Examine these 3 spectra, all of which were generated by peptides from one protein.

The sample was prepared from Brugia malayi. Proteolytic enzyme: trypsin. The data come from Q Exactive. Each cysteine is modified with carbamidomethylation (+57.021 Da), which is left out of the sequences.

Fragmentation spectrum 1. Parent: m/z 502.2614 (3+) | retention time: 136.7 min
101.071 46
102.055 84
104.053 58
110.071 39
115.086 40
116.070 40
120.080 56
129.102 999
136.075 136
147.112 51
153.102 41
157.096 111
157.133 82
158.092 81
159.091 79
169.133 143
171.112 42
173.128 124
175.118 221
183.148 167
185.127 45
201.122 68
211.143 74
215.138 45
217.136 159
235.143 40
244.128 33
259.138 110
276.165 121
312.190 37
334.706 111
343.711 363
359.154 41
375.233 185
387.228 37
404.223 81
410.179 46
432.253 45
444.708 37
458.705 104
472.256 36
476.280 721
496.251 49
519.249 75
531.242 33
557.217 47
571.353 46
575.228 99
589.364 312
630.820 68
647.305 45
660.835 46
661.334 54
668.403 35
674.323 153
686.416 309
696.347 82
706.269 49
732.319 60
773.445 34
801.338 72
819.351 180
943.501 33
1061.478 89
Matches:
1. IMKDDESPLTVTR: almost certain, 99%
Ions assigned: [(102.055, "imm(E)"), (104.053, "imm(M)"), (158.092, "y1-NH3"), (173.128, "TV-CO internal"), (175.118, "y1"), (183.148, "PL-CO internal"), (201.122, "TV internal"), (211.143, "PL internal"), (215.138, "LT internal"), (217.136, "a2"), (259.138, "y2-NH3"), (276.165, "y2"), (312.190, "PLT internal"), (334.706, "y6-H2O(2+)"), (343.711, "y6(2+)"), (359.154, "KDD internal"), (375.233, "y3"), (387.228, "y7(2+)"), (410.179, "b7(2+)"), (458.705, "b8(2+)"), (476.280, "y4"), (496.251, "precursor-H2O(3+)"), (571.353, "y5-H2O"), (589.364, "y5"), (630.820, "y11(2+)"), (668.403, "y6-H2O"), (686.416, "y6"), (696.347, "y12(2+)"), (732.319, "b6"), (773.445, "y7"), (801.338, "b7-H2O"), (819.351, "b7")]
Probable co-eluting peptide: GVSAKPMWQDAGTR, charge 3, m/z 501.92; its peaks: b2 157.096, b3 244.128, y4 404.223, y5 519.249, y6 647.305, y9 1061.478

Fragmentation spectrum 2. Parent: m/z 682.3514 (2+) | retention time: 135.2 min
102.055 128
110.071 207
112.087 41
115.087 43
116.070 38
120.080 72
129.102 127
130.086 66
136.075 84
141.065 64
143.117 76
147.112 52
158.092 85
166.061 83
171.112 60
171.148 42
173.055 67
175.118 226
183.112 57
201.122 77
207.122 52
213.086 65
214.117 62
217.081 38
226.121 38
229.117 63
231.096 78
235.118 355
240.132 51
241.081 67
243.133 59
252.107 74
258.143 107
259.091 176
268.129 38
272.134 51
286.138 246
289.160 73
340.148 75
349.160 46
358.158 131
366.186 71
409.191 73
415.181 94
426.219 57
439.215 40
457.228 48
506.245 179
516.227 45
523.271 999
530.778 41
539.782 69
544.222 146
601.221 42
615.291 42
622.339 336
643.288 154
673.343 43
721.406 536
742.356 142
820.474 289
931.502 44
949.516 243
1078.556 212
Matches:
1. DGIEEVVVPHNR: almost certain, 99%
Ions assigned: [(102.055, "imm(E)"), (110.071, "imm(H)"), (112.087, "imm(R-NH3)"), (143.117, "GI-CO internal"), (158.092, "y1-NH3"), (171.112, "GI internal"), (173.055, "b2"), (175.118, "y1"), (201.122, "EV-CO internal"), (207.122, "PH-CO internal"), (229.117, "EV internal"), (231.096, "EE-CO internal"), (235.118, "PH internal"), (241.081, "EE-H2O internal"), (243.133, "IE internal"), (252.107, "HN internal"), (258.143, "a3"), (259.091, "EE internal"), (268.129, "b3-H2O"), (272.134, "y2-NH3"), (286.138, "b3"), (289.160, "y2"), (340.148, "EEV-H2O internal"), (349.160, "PHN internal"), (358.158, "EEV internal"), (409.191, "y3-NH3"), (415.181, "b4"), (426.219, "y3"), (457.228, "EEVV internal"), (506.245, "y4-NH3"), (516.227, "a5"), (523.271, "y4"), (530.778, "y9-H2O(2+)"), (539.782, "y9(2+)"), (544.222, "b5"), (615.291, "a6"), (622.339, "y5"), (643.288, "b6"), (673.343, "precursor-H2O(2+)"), (721.406, "y6"), (742.356, "b7"), (820.474, "y7"), (931.502, "y8-H2O"), (949.516, "y8"), (1078.556, "y9")]

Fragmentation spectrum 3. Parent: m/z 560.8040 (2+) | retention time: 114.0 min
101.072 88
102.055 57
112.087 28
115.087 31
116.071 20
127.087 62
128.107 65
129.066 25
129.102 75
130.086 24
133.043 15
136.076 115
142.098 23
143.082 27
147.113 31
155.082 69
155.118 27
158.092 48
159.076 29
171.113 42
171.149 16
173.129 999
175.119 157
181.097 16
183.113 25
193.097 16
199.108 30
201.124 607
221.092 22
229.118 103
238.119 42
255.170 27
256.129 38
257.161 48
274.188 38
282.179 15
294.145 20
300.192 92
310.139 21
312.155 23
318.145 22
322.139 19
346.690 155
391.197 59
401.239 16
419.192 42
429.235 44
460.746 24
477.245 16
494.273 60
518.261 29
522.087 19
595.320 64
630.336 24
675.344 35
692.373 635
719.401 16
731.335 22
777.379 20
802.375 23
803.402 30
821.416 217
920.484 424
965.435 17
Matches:
1. TVVEPTGYVR: almost certain, 99%
Ions assigned: [(102.055, "imm(E)"), (112.087, "imm(R-NH3)"), (136.076, "imm(Y)"), (158.092, "y1-NH3"), (159.076, "TG internal"), (171.113, "PT-CO internal"), (173.129, "a2"), (175.119, "y1"), (181.097, "PT-H2O internal"), (183.113, "b2-H2O"), (193.097, "GY-CO internal"), (199.108, "PT internal"), (201.124, "b2"), (221.092, "GY internal"), (229.118, "VE internal"), (238.119, "PTG-H2O internal"), (256.129, "PTG internal"), (257.161, "y2-NH3"), (274.188, "y2"), (282.179, "b3-H2O"), (300.192, "b3"), (322.139, "TGY internal"), (346.690, "y6(2+)"), (401.239, "a4"), (419.192, "PTGY internal"), (429.235, "b4"), (460.746, "y8(2+)"), (477.245, "y4-NH3"), (494.273, "y4"), (518.261, "PTGYV internal"), (595.320, "y5"), (675.344, "y6-NH3"), (692.373, "y6"), (803.402, "y7-H2O"), (821.416, "y7"), (920.484, "y8")]

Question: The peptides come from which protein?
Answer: BMA-LGC-34, isoform a (Bma-lgc-34, A0A1P6C6I1).

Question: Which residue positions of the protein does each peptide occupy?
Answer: DGIEEVVVPHNR (110-121), TVVEPTGYVR (144-153), IMKDDESPLTVTR (349-361).

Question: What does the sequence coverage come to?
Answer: The coverage comes to 35 of 406 residues, or 9%.